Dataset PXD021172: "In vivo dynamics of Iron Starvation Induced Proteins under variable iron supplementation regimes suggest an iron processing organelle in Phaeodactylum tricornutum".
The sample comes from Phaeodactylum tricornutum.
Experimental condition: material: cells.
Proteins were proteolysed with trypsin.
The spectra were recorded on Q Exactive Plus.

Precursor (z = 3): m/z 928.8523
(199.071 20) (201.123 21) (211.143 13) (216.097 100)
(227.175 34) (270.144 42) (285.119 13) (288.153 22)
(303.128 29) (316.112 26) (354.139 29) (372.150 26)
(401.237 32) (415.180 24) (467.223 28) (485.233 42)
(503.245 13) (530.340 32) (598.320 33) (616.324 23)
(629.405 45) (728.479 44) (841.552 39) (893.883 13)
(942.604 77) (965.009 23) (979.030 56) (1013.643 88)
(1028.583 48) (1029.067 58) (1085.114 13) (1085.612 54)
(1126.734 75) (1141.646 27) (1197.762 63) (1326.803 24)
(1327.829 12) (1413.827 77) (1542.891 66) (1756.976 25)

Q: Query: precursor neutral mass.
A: Neutral mass = 3 × (m/z − 1.00728) = 2783.535 Da.

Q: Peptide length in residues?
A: 26 residues long.

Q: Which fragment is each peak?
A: y4 530.340 | y5 629.405 | y6 728.479 | y7 841.552 | y8 942.604 | y9 1013.643 | y10 1126.734 | y11 1197.762 | y12 1326.803 | y13 1413.827 | y14 1542.891 | y16 1756.976 | y18^2+ 979.030 | y20^2+ 1085.114 | y21^2+ 1141.646 | b2 216.097 | b3 303.128 | b5 503.245 | b6 616.324 | b2-17 199.071 | b3-18 285.119 | b4-18 372.150 | b5-18 485.233 | b6-18 598.320 | internal SL 201.123 | internal LL 227.175 | internal SSL-18 270.144 | internal SSL 288.153 | internal AED 316.112 | internal SSLL 401.237 | internal VAED 415.180

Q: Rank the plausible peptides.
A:
1. SQSSLLIVAEDVESEALATLVVNKLR | 99%

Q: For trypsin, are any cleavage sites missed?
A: The peptide has 1, after K24.